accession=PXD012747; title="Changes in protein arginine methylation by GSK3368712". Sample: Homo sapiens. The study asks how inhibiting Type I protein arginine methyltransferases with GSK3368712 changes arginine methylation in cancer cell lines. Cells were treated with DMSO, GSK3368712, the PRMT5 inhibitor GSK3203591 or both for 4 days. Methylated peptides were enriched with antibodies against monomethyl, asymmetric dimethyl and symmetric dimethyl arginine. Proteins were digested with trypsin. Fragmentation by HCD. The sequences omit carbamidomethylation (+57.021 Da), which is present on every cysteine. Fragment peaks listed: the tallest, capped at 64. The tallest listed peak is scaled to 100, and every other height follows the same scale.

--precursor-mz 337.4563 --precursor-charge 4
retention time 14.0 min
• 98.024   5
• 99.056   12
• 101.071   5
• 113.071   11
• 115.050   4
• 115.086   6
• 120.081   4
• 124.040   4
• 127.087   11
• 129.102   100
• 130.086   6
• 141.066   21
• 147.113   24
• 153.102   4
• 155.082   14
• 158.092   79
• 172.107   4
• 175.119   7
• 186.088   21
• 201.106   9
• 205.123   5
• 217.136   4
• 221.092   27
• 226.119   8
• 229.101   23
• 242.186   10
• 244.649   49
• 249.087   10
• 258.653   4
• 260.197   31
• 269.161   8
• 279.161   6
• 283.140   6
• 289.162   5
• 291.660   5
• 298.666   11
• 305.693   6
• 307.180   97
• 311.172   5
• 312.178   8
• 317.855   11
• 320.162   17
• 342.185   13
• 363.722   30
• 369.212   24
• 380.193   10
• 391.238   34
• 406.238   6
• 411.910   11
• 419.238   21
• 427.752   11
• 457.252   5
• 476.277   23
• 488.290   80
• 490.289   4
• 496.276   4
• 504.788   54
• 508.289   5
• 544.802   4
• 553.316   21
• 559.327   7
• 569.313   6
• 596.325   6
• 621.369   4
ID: LKPGPQLPGR[+14.0157]GGR
Certainty: very strong
Modifications: methylation on R10; Chemical formula: C59H103N21O15; Theoretical neutral mass: 1345.7943 Da; Matched intensity: 46%; Backbone bonds with an ion: 10 of 12; Protein: Transcription factor SOX-12 (SOX12, O15370); Residues: 136-148; Taxon: Homo sapiens; Neutral mass: 1345.796 Da
Peak annotations: 101.071 = imm. Q, 115.050 = int(GG), 127.087 = int(PG-CO), 155.082 = int(PG), 158.092 = y1-NH3, 175.119 = y1, 205.123 = y6+++, 226.119 = int(PQ), 242.186 = b2, 258.653 = y5++, 283.140 = int(GPQ), 289.162 = y3, 298.666 = y6-NH3++, 307.180 = y6++, 317.855 = y9+++, 363.722 = y7++, 369.212 = y11+++, 380.193 = int(PGPQ), 411.910 = y12+++, 419.238 = y8-NH3++, 427.752 = y8++, 476.277 = y9++, 496.276 = y10-NH3++, 504.788 = y10++, 544.802 = y11-NH3++, 553.316 = y11++, 596.325 = y6-NH3, 621.369 = b6